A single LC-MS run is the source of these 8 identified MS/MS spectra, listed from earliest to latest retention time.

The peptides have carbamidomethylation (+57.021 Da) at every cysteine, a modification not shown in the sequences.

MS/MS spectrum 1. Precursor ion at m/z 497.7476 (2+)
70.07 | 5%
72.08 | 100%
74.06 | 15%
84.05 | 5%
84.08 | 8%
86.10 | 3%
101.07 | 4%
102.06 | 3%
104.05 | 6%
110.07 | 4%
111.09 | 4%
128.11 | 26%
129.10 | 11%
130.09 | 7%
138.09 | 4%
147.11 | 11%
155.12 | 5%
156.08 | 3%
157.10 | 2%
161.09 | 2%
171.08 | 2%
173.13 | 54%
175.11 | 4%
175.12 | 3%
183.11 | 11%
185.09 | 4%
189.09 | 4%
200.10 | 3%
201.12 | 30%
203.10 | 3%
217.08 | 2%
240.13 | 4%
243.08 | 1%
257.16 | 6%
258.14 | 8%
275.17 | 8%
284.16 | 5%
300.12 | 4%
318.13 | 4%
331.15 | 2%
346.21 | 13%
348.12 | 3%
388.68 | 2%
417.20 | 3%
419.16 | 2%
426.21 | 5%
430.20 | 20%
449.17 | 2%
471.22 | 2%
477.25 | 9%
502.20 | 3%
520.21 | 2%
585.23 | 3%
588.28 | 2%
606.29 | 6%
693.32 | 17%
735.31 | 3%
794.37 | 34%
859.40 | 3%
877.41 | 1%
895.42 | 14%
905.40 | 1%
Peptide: VTTSEMAQK
Match probability: 99%
Intensity explained: 80%
Ion assignments: Imm-V 72.08 | a2 173.13 | y7 794.37 | b2 201.12 | y6 693.32 | Imm-T 74.06 | y8 895.42 | y3 346.21 | b2-18 183.11 | y1 147.11 | y1-18 129.10 | y4 477.25 | y2-17 258.14 | y2 275.17 | Imm-K-17 84.08 | y1-17 130.09 | y2-18 257.16 | Imm-M 104.05 | y5 606.29 | Imm-E-18 84.05 | b3-18 284.16 | Imm-Q 101.07 | internal-TSE 318.13 | internal-TT-18 185.09 | internal-TSE-18 300.12 | internal-TS 189.09 | internal-TT-28 175.11 | internal-SEM 348.12 | internal-TT 203.10 | Imm-E 102.06 | internal-AQ 200.10 | internal-SE 217.08 | y5-18 588.28 | internal-TS-18 171.08 | internal-SEMA 419.16 | internal-TS-28 161.09 | internal-MAQ 331.15 | y7-18^2+ 388.68 | internal-TSEM 449.17 | y8-18 877.41

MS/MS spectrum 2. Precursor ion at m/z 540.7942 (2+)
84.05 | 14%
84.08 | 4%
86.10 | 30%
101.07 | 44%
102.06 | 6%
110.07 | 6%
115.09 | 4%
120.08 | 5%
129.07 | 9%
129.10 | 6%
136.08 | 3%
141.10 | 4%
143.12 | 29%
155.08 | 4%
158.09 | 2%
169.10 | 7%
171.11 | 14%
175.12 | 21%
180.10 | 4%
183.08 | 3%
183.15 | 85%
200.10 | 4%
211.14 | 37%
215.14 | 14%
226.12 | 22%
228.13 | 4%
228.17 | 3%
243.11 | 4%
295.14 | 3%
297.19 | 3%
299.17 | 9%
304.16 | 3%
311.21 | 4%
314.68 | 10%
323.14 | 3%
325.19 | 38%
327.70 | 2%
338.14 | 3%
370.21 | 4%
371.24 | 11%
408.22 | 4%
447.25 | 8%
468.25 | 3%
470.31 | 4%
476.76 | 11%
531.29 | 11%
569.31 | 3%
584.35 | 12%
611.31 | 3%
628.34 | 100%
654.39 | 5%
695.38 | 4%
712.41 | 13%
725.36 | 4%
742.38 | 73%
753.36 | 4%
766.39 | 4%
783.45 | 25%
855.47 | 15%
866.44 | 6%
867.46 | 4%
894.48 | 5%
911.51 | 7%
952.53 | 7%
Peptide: GAPINPGAVER
Match probability: 99%
Intensity explained: 69%
Ion assignments: y6 628.34 | internal-PI-28 183.15 | y7 742.38 | a2 101.07 | internal-PIN 325.19 | internal-PI 211.14 | Imm-L/I 86.10 | b3 226.12 | y1 175.12 | y8 855.47 | Imm-E-18 84.05 | y5 531.29 | y9^2+ 476.76 | y6^2+ 314.68 | b2 129.07 | y9 952.53 | internal-AP 169.10 | Imm-E 102.06 | y7-17 725.36 | internal-AP-28 141.10 | internal-IN 228.13 | internal-PG 155.08 | y2 304.16 | y9-17^2+ 468.25 | y6-17 611.31 | y1-17 158.09
Probably co-isolated: GLQAQNVRPV, charge 2, m/z 541.31; its peaks: b2 171.11 | y2 215.14 | b3 299.17 | b4 370.21 | y3 371.24 | y4 470.31 | y5 584.35 | y6 712.41 | y7 783.45 | y8 911.51

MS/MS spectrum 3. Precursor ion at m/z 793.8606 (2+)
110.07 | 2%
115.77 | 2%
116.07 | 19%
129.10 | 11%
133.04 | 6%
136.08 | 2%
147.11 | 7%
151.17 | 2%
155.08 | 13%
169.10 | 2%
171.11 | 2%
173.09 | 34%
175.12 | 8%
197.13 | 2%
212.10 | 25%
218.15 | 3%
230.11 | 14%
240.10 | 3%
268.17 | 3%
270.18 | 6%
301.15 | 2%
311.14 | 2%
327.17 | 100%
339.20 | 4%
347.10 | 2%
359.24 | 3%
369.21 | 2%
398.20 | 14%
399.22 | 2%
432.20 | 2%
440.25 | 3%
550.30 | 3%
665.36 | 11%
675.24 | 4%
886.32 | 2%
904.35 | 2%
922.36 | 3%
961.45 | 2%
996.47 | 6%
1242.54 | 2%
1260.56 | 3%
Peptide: SSCEGTAQTPVAAPGGP
Match probability: 90%
Intensity explained: 79%
Ion assignments: y4 327.17 | y2 173.09 | y3-18 212.10 | y1 116.07 | y3 230.11 | y5 398.20 | y2-18 155.08 | y8 665.36 | Imm-C(cam) 133.04 | b7-18 675.24 | internal-PVAA 339.20 | internal-PVA 268.17 | b13 1260.56 | b9 922.36 | b9-18 904.35 | b13-18 1242.54 | internal-AP 169.10 | internal-VA 171.11 | internal-TAQ 301.15 | internal-PV 197.13 | internal-CEG 347.10 | internal-TPVA 369.21

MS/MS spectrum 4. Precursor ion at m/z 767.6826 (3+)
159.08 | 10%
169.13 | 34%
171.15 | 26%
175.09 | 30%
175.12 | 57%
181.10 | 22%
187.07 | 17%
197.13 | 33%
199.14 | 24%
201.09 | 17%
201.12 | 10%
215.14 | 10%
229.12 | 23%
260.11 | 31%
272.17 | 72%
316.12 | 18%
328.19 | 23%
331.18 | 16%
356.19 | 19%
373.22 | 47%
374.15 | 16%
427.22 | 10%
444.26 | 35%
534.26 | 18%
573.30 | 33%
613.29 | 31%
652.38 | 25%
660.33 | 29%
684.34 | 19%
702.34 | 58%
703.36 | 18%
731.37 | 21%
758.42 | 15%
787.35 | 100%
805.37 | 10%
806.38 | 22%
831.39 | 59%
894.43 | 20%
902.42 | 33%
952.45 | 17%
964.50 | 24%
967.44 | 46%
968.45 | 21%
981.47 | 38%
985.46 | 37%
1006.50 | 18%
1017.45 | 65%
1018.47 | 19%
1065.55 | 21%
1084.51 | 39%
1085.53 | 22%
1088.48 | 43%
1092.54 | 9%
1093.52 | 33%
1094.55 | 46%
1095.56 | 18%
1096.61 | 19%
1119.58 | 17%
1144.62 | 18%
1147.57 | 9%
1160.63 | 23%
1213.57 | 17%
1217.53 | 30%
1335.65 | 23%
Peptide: KGDEDELPTVEADAEEEATPR
Match probability: 99%
Intensity explained: 54%
Ion assignments: b7 787.35 | y2 272.17 | y9 1017.45 | y7 831.39 | y6 702.34 | y1 175.12 | y3 373.22 | b9-18 967.44 | y10 1088.48 | b10 1084.51 | b9 985.46 | y4 444.26 | y8 902.42 | y5 573.30 | internal-PTVEAD 613.29 | y11 1217.53 | internal-VE 229.12 | y6-18 684.34 | y3-17 356.19 | b10-17^2+ 534.26 | internal-EAD 316.12 | internal-AD 187.07 | b11 1213.57 | internal-EA 201.09 | internal-TV 201.12 | internal-AD-28 159.08 | internal-PTVE 427.22

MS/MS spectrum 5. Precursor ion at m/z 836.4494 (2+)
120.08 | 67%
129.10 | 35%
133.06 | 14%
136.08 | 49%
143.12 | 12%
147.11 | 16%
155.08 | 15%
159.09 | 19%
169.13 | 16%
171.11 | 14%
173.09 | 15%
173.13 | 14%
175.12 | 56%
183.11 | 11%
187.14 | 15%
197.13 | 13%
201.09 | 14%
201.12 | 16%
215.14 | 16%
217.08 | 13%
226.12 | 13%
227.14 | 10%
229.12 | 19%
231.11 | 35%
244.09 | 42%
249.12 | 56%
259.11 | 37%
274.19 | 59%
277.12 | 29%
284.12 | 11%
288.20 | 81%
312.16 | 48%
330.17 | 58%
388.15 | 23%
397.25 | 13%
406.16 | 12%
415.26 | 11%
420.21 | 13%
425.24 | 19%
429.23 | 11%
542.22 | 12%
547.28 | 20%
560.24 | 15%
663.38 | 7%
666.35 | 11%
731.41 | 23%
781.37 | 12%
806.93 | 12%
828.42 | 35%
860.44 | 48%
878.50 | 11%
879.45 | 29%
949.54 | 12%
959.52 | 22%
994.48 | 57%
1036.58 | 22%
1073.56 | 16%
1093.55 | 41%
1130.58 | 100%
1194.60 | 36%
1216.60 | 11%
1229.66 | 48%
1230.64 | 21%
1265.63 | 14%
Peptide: LDTIVGNVEAISADVR
Match probability: 99%
Intensity explained: 34%
Ion assignments: y11 1130.58 | y2 274.19 | b3 330.17 | y1 175.12 | y8 860.44 | b3-18 312.16 | y12 1229.66 | y7 731.41 | y9 959.52 | y5 547.28 | b4-18 425.24 | b2 229.12 | y10 1073.56 | a2 201.12 | internal-DTIV 429.23

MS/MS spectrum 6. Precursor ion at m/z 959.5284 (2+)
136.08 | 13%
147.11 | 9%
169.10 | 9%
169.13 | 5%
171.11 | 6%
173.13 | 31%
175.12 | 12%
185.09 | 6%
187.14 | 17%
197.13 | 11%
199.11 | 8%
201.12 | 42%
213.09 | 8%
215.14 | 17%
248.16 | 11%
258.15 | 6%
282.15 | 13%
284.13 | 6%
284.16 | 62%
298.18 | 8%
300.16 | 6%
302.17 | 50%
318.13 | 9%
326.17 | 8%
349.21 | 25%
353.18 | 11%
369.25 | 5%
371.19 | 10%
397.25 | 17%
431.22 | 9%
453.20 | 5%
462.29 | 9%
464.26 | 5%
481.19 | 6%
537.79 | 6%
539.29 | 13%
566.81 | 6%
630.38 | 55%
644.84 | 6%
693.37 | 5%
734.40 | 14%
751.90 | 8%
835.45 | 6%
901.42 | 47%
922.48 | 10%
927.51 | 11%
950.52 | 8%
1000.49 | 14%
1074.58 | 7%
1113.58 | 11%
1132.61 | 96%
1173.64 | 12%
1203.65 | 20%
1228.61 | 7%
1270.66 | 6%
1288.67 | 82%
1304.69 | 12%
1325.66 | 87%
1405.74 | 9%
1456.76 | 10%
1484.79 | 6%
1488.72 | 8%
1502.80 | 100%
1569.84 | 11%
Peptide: RPVADVFAAFVDPAITTK
Match probability: 99%
Intensity explained: 26%
Ion assignments: b12 1288.67 | y6 630.38 | y3 349.21 | b5 539.29 | b11 1173.64 | y2 248.16 | b9 927.51 | b15 1569.84 | b14 1456.76 | y1 147.11 | y4 462.29 | precursor-18^2+ 950.52 | b10 1074.58 | b10^2+ 537.79 | b12^2+ 644.84 | b12-18 1270.66 | internal-DPA 284.13 | b9^2+ 464.26 | b13^2+ 693.37
Probably co-isolated: TVTLPTTAPISTPYWLR, charge 2, m/z 959.03; its peaks: y1 175.12 | b2 201.12 | b3 302.17 | y5 734.40 | y6 835.45 | y7 922.48 | y9 1132.61 | y10 1203.65 | y12 1405.74 | y13 1502.80

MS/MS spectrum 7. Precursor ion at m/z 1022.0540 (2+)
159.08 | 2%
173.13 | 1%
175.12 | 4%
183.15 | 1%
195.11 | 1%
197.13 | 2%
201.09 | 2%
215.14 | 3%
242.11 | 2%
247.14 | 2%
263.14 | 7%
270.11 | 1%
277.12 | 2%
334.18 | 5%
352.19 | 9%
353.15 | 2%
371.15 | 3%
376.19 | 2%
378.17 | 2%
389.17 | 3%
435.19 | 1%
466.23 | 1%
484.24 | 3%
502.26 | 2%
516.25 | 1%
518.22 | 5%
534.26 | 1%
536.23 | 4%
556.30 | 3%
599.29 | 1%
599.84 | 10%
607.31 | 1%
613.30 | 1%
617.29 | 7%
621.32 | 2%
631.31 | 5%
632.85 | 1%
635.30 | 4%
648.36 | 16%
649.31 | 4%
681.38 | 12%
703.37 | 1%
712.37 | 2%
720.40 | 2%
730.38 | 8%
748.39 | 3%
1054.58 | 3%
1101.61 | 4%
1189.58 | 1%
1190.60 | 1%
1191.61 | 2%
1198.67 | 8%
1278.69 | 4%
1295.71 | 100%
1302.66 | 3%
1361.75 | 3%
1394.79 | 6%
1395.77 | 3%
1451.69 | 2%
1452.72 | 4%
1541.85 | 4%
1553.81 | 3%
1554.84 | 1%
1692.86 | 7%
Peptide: LTGTEFVPPPATTAMGALLR
Match probability: 90%
Intensity explained: 64%
Ion assignments: y13 1295.71 | y13^2+ 648.36 | y12^2+ 599.84 | b7-18 730.38 | y12 1198.67 | y14 1394.79 | b6-18 631.31 | y13-17 1278.69 | y1 175.12 | b6 649.31 | y11 1101.61 | y15 1541.85 | b5-18 484.24 | b7 748.39 | internal-TGTE 389.17 | b2 215.14 | a7 720.40 | a6 621.32 | b2-18 197.13 | internal-EFV 376.19 | internal-FV 247.14 | internal-TG 159.08 | internal-TEF 378.17 | b5 502.26 | internal-EF 277.12 | internal-PP 195.11 | internal-GTEF 435.19

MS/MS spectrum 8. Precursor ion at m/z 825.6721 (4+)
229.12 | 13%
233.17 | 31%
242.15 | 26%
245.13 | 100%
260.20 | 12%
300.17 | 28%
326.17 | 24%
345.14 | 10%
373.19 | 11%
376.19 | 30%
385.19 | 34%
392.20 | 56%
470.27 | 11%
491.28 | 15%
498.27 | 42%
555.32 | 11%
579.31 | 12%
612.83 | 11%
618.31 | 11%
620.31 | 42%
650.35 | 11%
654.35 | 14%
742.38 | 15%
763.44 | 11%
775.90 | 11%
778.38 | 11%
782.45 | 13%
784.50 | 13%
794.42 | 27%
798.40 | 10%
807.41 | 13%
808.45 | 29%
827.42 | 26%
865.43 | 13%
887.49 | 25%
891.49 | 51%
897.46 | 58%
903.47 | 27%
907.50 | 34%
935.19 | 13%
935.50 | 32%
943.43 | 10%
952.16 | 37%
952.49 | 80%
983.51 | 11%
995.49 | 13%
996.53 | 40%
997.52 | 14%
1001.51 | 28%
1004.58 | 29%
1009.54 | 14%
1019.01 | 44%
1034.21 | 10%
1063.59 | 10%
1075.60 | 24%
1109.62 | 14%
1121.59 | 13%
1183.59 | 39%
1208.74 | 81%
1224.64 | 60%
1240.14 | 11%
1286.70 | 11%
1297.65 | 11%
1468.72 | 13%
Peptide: SNPFFIDLGGSKPVELDMQDLVDKYSSIGK
Match probability: 90%
Intensity explained: 40%
Ion assignments: y26^3+ isotope 952.49 | y11 1224.64 | y8 897.46 | internal-PFF 392.20 | y18^2+ 1019.01 | internal-PFFID 620.31 | y9 996.53 | y22^2+ 1183.59 | y26^3+ 952.16 | internal-FID 376.19 | internal-PVE 326.17 | y13^2+ 742.38 | y5 491.28 | y10 1109.62 | y6 654.35 | y24^3+ 865.43 | y7 782.45 | y23^2+ 1240.14 | y10^2+ 555.32 | y11^2+ 612.83 | y24^2+ 1297.65

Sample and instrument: Species: Myxococcus xanthus DK 1622. Sample details: strain: DK1622 derivative. Proteins were proteolysed with trypsin. The spectra were recorded on Q Exactive.